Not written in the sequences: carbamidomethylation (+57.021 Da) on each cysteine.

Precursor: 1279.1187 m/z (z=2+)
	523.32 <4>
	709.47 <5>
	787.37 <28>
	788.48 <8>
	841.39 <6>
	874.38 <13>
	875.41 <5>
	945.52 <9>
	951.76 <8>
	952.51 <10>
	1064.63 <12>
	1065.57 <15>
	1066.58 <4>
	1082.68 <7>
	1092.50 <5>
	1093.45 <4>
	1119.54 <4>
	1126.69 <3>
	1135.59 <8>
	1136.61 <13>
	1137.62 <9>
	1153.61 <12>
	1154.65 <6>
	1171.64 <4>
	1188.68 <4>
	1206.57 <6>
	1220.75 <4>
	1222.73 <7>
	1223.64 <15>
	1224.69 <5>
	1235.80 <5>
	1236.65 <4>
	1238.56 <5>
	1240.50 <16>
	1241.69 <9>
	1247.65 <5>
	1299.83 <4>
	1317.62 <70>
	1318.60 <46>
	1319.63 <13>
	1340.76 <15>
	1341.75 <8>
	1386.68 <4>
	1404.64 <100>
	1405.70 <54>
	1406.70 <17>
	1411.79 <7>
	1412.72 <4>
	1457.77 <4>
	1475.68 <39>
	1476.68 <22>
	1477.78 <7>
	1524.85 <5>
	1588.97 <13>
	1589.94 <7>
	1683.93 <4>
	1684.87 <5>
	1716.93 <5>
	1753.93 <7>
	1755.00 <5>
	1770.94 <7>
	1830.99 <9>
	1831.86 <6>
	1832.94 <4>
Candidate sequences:
1. EGQLIWNQLASPQM[Oxidation]ASPETSPEK	99%
Mods: oxidation on M14; Molecular formula: C110H173N29O39S; Matched intensity: 79%; Organism: Mesomycoplasma hyopneumoniae
Interpreted peaks:
mz,ion
523.32,b(5)-18
709.47,b(6)-18
787.37,y(7)
788.48,y(7) iso1
841.39,b(7)
874.38,y(8)
875.41,y(8) iso1
945.52,y(9)
952.51,b(8)-17
1064.63,b(9)-18
1065.57,b(9)-17
1066.58,b(9)-17 iso1
1082.68,b(9)
1092.50,y(10)
1093.45,y(10) iso1
1135.59,b(10)-18
1136.61,b(10)-17
1137.62,b(10)-17 iso1
1153.61,b(10)
1154.65,b(10) iso1
1222.73,b(11)-18
1223.64,b(11)-17
1224.69,b(11)-17 iso1
1240.50,b(11)
1241.69,b(11) iso1
1317.62,y(12)
1318.60,y(12) iso1
1386.68,y(13)-18
1404.64,y(13)
1405.70,y(13) iso1
1457.77,y(14)-18
1475.68,y(14)
1476.68,y(14) iso1
1683.93,b(15)
1716.93,y(16)
1753.93,b(16)-17
1755.00,b(16)-17 iso1
1770.94,b(16)
1830.99,y(17)
1831.86,y(17) iso1

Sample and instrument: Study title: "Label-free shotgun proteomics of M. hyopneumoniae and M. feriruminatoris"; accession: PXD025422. The study's record names Mesomycoplasma hyopneumoniae 232 and Mycoplasma feriruminatoris. The proteins were cleaved with trypsin. How were the spectra acquired? On LTQ Orbitrap Velos, using CID. The fragment scans are low resolution (about ±0.5 m/z).